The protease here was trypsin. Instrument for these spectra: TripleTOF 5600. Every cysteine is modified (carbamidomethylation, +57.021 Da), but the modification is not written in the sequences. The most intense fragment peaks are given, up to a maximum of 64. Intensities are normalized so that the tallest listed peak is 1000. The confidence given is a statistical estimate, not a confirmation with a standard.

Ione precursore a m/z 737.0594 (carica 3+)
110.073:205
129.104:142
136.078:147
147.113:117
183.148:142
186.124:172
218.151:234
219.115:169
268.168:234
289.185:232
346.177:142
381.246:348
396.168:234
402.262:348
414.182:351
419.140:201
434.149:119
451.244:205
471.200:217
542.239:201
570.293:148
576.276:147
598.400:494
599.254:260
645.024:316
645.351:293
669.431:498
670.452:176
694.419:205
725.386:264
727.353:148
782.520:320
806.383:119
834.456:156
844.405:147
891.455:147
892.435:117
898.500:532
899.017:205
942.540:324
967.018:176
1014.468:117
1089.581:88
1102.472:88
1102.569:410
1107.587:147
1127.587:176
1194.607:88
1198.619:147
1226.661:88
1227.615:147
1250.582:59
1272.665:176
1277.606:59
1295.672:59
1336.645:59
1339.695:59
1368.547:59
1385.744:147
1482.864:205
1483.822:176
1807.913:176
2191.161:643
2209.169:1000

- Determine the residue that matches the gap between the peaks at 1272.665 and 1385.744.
  Gap of 113.079 observed, consistent with residue mass 113.084 for leucine or isoleucine (L/I).

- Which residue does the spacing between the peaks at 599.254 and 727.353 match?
  A gap of 128.099 fits lysine (K), residue mass 128.095.

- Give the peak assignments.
  - y_1 +K, 147.113
- y_2 +A, 218.151
- y_3 +A, 289.185
- y_6 +PVL, 598.400
- y_7 +A, 669.431
- y_8 +I, 782.520
- y_9 +C, 942.540
- y_10 +C, 1102.569
- y_12 +GL, 1272.665
- y_13 +I, 1385.744
- y_16 2+ +GKP, 834.456
- y_18 2+ +GA, 898.500
- y_19 2+ +H, 967.018
- y_19 3+, 645.024
- b_3 +EFH, 414.182
- b_4 +G, 471.200
- b_5 +A, 542.239
- b_6 +G, 599.254
- b_7 +K, 727.353
- b_11, 1107.587
- b_15 2+, 806.383
- b_17 +PV, 1807.913
- y_1-H2O, 129.104
- y_11-NH3, 1198.619
- b_3-H2O, 396.168
- b_11-H2O, 1089.581
- b_12-NH3, 1250.582
- p, 2209.169
- internal GK, 186.124
- internal PIG, 268.168
- immonium H, 110.073

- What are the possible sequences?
  EFHGAGKPIGLCCIAPVLAAK [confident, 99%]